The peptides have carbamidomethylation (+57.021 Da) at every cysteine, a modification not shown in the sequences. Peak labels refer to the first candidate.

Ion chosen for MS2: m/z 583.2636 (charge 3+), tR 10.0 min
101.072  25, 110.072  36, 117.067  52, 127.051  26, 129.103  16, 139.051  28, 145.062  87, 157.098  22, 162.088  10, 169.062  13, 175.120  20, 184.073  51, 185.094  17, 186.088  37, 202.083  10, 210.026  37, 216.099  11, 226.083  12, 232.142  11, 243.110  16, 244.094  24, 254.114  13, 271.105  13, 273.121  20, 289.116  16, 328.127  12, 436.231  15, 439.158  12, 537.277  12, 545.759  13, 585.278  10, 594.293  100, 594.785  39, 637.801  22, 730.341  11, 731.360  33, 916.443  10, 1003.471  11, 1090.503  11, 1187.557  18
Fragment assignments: b_2 at 145.062 | a_2 at 117.067 | b_3-H2O at 184.073 | int(GQ) at 186.088 | imm. H at 110.072 | y_7 at 731.360 | b_2-H2O at 127.051 | imm. Q at 101.072 | int(SP-CO) at 157.098 | y_13++ at 637.801 | y_1 at 175.120 | int(SGQ) at 273.121 | y_12 at 1187.557 | int(SP) at 185.094 | b_4 at 289.116 | y_4 at 436.231 | y_11++ at 545.759 | b_4-H2O at 271.105 | b_5-H2O at 328.127 | y_5 at 537.277 | y_11 at 1090.503 | int(QS) at 216.099 | y_15++ at 730.341 | y_2 at 232.142 | y_10 at 1003.471 | b_3 at 202.083 | y_9 at 916.443 | y_12-H2O++ at 585.278
Assignment: GSGSGQSPSSGQHGTGFGR
Conf.: confident, 99%
Elemental formula: C69H106N26O28
Theoretical neutral mass: 1746.7670 Da
Share of listed intensity explained: 66%
Bond coverage: 13 of 18
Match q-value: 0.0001
Precursor neutral mass: 1746.769 Da

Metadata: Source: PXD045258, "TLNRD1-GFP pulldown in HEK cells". Species: Homo sapiens. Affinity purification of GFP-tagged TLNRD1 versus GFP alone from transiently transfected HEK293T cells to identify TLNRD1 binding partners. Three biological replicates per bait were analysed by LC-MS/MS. Conditions of this sample: strain: HEK293T; material: cell lysate; genotype: transient expression of GFP; treatment: GFP bait (control); medium: DMEM with 10% fetal bovine serum; extract: GFP-Trap pulldown. Protease used: trypsin. Acquired on Orbitrap Fusion Lumos with HCD.